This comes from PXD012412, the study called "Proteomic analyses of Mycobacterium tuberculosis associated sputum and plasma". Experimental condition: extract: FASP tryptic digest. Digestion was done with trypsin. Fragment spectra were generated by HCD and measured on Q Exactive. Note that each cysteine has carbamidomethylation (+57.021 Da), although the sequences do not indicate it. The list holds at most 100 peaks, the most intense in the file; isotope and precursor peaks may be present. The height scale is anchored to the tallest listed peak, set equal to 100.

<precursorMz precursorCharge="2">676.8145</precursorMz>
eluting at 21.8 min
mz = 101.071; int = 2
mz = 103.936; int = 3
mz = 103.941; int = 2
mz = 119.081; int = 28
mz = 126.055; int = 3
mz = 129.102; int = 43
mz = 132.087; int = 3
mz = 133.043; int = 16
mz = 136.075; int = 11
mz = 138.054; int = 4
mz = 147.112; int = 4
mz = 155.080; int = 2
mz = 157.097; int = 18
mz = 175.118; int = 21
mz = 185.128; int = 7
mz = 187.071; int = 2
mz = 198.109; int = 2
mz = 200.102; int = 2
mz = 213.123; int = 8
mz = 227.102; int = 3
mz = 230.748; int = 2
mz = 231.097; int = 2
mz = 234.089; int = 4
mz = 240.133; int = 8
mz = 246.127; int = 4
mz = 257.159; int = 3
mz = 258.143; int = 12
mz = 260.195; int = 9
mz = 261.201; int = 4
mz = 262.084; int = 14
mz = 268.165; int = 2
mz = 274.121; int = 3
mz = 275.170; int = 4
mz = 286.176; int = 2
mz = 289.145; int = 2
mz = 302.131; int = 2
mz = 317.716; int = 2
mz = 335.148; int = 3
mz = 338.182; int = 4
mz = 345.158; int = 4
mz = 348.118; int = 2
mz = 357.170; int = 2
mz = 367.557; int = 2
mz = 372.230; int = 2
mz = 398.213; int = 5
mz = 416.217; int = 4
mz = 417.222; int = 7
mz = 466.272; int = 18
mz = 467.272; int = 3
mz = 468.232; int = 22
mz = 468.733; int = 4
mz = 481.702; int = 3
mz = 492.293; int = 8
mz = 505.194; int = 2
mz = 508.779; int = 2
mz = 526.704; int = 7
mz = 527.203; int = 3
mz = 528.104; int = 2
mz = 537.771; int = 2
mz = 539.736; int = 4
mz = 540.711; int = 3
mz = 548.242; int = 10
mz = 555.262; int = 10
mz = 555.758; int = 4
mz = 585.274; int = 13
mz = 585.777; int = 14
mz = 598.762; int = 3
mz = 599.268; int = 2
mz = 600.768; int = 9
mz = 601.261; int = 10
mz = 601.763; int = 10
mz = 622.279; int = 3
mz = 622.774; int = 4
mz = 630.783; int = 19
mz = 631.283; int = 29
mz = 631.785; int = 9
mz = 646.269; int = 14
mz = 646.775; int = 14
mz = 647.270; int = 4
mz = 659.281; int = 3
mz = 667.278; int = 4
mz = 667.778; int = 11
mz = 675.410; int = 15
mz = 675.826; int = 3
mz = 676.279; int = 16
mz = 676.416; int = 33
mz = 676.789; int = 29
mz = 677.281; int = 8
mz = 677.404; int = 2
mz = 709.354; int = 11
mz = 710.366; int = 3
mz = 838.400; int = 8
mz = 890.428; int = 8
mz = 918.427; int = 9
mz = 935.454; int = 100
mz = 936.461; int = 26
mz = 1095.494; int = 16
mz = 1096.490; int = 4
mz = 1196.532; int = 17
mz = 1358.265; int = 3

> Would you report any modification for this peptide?
No.

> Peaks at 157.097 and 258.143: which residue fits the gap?
Difference 101.046, in line with threonine (T) (residue mass 101.048).

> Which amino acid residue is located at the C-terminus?
Arginine [R].

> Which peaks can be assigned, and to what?
175.118 [y1], 338.182 [y2], 466.272 [y3], 709.354 [y5], 838.400 [y6], 935.454 [y7], 468.232 [y7(2+)], 1095.494 [y8], 548.242 [y8(2+)], 1196.532 [y9], 598.762 [y9(2+)], 157.097 [b2], 258.143 [b3], 918.427 [y7-NH3], 539.736 [y8-NH3(2+)], 240.133 [b3-H2O], 129.102 [a2], 227.102 [int PE], 234.089 [int TC-CO], 262.084 [int TC], 101.071 [imm. Q], 133.043 [imm. C(cam)], 136.075 [imm. Y], 467.272 [y3 isotope], 468.733 [y7(2+) isotope], 599.268 [y9(2+) isotope], 936.461 [y7 isotope], 1096.490 [y8 isotope]

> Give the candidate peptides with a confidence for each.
{"GVTCPEQDKYR": "secure"}

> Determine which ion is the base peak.
At m/z 935.454: y7, corresponding to the last 7 residues (PEQDKYR), charge 1+.

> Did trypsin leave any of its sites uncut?
missed=1; after K9.